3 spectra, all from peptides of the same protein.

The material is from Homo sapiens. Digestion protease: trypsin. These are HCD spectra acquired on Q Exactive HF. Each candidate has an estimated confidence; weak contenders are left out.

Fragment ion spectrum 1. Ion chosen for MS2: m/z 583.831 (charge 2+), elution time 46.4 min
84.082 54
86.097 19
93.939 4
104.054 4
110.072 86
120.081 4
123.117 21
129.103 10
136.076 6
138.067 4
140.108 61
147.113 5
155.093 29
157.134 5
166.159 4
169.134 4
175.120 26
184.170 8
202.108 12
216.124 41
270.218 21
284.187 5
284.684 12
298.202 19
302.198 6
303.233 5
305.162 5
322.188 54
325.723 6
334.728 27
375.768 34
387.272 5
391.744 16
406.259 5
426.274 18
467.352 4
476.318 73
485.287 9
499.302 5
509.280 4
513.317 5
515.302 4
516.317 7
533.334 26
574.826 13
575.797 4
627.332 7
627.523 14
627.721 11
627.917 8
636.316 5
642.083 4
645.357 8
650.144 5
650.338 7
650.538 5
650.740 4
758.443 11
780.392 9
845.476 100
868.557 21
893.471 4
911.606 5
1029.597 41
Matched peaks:
175.120	y1 +R
387.272	y3 +IV
516.317	y4 +E
645.357	y5 +E
758.443	y6 +I
845.476	y7 +S
1029.597	y8 +K(+56.03)
515.302	y8(2+)
322.188	b2 +HK(+56.03)
780.392	b6
893.471	b7 +I
305.162	b2-NH3
574.826	p-H2O(2+)
86.097	Imm-L/I
110.072	Imm-H
Best hit: HK(+56.03)SIEEIVR
ID confidence: fairly confident, 90%

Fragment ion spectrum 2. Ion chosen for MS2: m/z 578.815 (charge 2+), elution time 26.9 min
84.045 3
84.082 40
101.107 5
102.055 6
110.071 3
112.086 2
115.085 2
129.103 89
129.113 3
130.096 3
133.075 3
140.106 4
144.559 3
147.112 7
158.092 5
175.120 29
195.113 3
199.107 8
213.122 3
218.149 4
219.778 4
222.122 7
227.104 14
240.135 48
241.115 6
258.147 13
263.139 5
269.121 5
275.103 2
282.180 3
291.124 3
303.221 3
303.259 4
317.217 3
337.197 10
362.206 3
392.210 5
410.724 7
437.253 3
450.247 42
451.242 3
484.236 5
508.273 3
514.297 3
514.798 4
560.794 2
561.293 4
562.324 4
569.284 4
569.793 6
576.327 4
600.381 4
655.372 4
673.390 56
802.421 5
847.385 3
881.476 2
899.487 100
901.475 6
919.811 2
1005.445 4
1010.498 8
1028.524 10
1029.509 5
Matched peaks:
147.112	y1 +K
392.210	y4 +GST
576.327	y5 +K(+56.03)
673.390	y6 +P
337.197	y6(2+)
802.421	y7 +E
899.487	y8 +P
450.247	y8(2+)
1028.524	y9 +E
258.147	b2 +KE
484.236	b4 +PE
1010.498	b9
129.103	y1-H2O
655.372	y6-H2O
881.476	y8-H2O
240.135	b2-H2O
241.115	b2-NH3
101.107	a1
199.107	internal EP-CO
227.104	internal EP
282.180	internal PK(+56.03)
508.273	internal PEPK(+56.03)
84.045	Imm-E-H2O
84.082	Imm-K-NH3
102.055	Imm-E
Best hit: KEPEPK(+56.03)GSTK
ID confidence: fairly confident, 85%

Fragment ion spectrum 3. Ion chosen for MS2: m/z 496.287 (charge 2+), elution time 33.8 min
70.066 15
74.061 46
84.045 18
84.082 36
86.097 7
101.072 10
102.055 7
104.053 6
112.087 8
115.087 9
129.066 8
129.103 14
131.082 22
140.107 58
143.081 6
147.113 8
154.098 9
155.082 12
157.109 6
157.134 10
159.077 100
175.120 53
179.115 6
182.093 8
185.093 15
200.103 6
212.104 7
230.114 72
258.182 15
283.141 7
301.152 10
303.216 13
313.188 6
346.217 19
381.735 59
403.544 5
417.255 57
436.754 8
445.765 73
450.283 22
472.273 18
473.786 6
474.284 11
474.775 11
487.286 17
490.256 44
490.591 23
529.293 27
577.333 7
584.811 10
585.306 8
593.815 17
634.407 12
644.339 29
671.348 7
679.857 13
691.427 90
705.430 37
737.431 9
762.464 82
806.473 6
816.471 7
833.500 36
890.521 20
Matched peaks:
175.120	y1 +R
303.216	y2 +K
450.283	y3 +F
634.407	y4 +K(+56.03)
691.427	y5 +G
346.217	y5(2+)
762.464	y6 +A
381.735	y6(2+)
833.500	y7 +A
417.255	y7(2+)
890.521	y8 +G
445.765	y8(2+)
159.077	b2 +TG
230.114	b3 +A
301.152	b4 +A
157.109	y1-H2O
816.471	y7-NH3
212.104	b3-H2O
283.141	b4-H2O
671.348	b7-H2O
74.061	a1
131.082	a2
487.286	p-H2O(2+)
101.072	internal GA-CO
115.087	internal AA-CO
129.066	internal GA
143.081	internal AA
200.103	internal GAA
313.188	internal AGK(+56.03)
84.082	Imm-K-NH3
112.087	Imm-R-NH3
Best hit: TGAAGK(+56.03)FKR
ID confidence: fairly confident, 90%

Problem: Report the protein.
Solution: Flap endonuclease 1 (FEN1, P39748).

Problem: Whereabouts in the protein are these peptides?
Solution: HKSIEEIVR (253-261), KEPEPKGSTK (356-365), TGAAGKFKR (370-378).

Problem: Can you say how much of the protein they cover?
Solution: covered=28; length=380 residues; coverage=7%